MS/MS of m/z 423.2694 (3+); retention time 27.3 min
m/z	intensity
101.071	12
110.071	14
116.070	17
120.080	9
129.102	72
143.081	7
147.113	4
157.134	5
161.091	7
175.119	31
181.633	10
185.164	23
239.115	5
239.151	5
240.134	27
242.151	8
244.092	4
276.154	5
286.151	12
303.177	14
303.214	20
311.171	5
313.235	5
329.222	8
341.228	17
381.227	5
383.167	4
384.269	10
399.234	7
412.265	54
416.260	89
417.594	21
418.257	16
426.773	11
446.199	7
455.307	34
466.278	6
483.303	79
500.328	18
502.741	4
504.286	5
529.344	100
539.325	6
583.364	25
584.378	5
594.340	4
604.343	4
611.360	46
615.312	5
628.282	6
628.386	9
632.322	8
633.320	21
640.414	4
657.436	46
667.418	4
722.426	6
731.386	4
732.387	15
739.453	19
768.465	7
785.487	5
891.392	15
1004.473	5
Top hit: RAIAAQKILQR
ID confidence: secure
Formula: C55H102N20O14
Precursor mass error: -1.6 ppm
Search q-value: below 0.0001
Stretches of unproven order: R1-I3
Peak assignments:
101.071: imm Q
143.081: int(AA)
175.119: y1
242.151: b5^2
286.151: y2-NH3
303.177: y2
313.235: a3
329.222: y5^2
341.228: b3
384.269: a4
399.234: y3-NH3
412.265: b4
416.260: y3
417.594: prec-NH3^3
418.257: b8-NH3^2
426.773: b8^2
455.307: a5
466.278: b5-NH3
483.303: b5
529.344: y4
583.364: a6
611.360: b6
640.414: y5-NH3
657.436: y5
722.426: b7-NH3
739.453: b7
768.465: y6-NH3

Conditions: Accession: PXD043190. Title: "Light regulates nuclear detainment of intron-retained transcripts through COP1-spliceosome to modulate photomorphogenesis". The origin of the sample is Arabidopsis thaliana. Recorded for this sample: genotype: DCS2 overexpression (YFP tag); treatment: immunoprecipitation bait DCS2 (YFP tag). The protease here was trypsin. Mass spectrometer: Orbitrap Fusion. Fragmentation method: HCD.